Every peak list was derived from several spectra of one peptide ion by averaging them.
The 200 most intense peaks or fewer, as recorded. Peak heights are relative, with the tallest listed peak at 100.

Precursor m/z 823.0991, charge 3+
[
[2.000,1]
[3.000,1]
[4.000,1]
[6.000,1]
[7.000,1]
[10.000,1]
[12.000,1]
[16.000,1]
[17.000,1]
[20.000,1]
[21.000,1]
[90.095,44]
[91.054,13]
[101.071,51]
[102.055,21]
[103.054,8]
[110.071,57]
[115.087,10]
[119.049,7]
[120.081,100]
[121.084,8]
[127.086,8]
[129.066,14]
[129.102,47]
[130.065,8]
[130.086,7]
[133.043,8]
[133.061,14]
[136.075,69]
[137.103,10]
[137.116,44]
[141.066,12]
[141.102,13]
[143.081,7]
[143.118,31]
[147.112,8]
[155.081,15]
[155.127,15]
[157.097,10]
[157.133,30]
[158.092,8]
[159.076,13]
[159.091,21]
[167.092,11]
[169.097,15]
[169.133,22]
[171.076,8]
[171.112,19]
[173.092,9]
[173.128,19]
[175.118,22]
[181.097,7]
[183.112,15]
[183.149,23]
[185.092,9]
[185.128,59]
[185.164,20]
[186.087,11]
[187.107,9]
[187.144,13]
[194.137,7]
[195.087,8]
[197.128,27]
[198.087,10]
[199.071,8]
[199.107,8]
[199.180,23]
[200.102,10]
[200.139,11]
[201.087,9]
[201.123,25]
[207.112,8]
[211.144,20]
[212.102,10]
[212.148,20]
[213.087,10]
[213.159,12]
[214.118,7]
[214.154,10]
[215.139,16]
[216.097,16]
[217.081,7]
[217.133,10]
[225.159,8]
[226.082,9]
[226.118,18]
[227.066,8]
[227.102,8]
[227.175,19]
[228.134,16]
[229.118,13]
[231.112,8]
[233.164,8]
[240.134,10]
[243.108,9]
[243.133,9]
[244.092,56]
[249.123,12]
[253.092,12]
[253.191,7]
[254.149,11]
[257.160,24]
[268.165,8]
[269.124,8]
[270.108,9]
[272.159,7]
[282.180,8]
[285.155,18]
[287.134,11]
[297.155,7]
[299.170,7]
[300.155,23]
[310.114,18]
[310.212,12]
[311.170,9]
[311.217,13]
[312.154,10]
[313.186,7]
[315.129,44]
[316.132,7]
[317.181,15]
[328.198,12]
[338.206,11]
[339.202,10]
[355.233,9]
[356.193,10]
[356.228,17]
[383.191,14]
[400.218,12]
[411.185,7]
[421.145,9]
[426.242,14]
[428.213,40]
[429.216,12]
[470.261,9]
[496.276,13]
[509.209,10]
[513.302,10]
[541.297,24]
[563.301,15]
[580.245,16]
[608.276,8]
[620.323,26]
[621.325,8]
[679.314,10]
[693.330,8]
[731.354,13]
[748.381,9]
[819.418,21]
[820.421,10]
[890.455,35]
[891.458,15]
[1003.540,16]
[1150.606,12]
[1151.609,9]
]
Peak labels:
m/z 120.08: F immonium
m/z 185.13: b2
m/z 110.07: H immonium
m/z 101.07: Q immonium
m/z 428.21: b4
m/z 157.13: a2
m/z 541.30: b5
m/z 300.16: b3
m/z 563.30: y11-H2O++
m/z 400.22: a4
m/z 429.22: b4 iso1
m/z 513.30: a5
m/z 187.11: y2-H2O
m/z 121.08: F immonium iso1
m/z 411.19: b4-NH3
m/z 272.16: a3
m/z 130.09: y1-H2O
Proposed peptide: IADQLIVGGGIAN(deam)TFIAAQGHDVGK(deam)
Chance of being right: 0.40
Not ruled out: IADQLIVGGGIANTFIAAQ(deam)GHDVGK(deam) (confidence 0.20)

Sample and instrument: Taxonomy: Escherichia coli. Fragmentation = HCD.